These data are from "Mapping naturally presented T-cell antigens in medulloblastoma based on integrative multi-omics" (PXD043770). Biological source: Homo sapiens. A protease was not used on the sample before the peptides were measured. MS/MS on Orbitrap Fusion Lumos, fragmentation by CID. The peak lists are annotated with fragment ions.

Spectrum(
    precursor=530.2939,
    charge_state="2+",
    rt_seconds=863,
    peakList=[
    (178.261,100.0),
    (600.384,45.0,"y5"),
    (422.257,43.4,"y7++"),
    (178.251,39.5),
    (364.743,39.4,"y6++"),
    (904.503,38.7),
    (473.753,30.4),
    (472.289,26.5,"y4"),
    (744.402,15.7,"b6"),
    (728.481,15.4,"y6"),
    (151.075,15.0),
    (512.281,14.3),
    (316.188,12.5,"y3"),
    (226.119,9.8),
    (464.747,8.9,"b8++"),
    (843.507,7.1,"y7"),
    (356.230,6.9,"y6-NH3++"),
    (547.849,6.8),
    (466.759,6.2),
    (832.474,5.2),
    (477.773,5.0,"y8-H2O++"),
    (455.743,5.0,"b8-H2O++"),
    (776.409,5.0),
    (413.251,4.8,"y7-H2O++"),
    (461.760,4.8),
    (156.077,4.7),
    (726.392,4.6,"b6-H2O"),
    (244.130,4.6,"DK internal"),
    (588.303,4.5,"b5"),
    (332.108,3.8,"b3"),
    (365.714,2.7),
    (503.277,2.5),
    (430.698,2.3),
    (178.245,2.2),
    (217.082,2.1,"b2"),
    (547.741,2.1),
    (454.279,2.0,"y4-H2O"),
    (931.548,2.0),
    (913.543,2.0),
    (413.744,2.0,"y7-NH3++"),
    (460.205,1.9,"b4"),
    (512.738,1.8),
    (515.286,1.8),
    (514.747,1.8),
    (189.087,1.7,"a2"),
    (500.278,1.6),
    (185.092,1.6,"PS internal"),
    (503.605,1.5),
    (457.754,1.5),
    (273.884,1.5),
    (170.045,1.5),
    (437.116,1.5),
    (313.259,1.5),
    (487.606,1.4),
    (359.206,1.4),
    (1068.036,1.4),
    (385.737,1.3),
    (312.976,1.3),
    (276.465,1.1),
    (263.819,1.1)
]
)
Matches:
1) SEDKKRPSL: 99%
Molecular formula: C44H78N14O16
Calculated mass: 1058.5720 Da
Precursor error: +1.2 ppm
Explained intensity: 45%
Taxon: Homo sapiens